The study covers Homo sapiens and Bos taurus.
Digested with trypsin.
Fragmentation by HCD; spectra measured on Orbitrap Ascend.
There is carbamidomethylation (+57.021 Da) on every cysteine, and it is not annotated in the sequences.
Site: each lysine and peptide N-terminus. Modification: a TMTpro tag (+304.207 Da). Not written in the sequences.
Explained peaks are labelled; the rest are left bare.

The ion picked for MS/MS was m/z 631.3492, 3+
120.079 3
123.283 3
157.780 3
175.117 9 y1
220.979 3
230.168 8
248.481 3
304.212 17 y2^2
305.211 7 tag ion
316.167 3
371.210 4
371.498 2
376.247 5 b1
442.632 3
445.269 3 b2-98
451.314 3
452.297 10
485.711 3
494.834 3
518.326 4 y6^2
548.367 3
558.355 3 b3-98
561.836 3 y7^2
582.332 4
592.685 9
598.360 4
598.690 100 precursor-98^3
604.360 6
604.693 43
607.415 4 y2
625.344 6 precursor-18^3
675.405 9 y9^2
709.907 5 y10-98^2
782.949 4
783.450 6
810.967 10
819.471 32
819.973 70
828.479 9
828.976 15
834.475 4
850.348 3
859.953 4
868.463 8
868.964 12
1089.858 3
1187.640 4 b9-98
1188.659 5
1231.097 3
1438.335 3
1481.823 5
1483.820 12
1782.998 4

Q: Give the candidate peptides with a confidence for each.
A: AS[+79.9663]INSLLSDKR, 98%

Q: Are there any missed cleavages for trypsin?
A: 1 found, after K10.

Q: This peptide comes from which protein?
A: Copper-transporting ATPase 1 (ATP7A, Q04656, Homo sapiens), residues 1462 to 1472; number of other genes with the same peptide: 1.

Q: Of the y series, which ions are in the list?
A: y1, y2, y6, y7 and y9.

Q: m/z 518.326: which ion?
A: m/z 518.326 is y6^2: the last 6 residues (LLSDKR), charge 2+.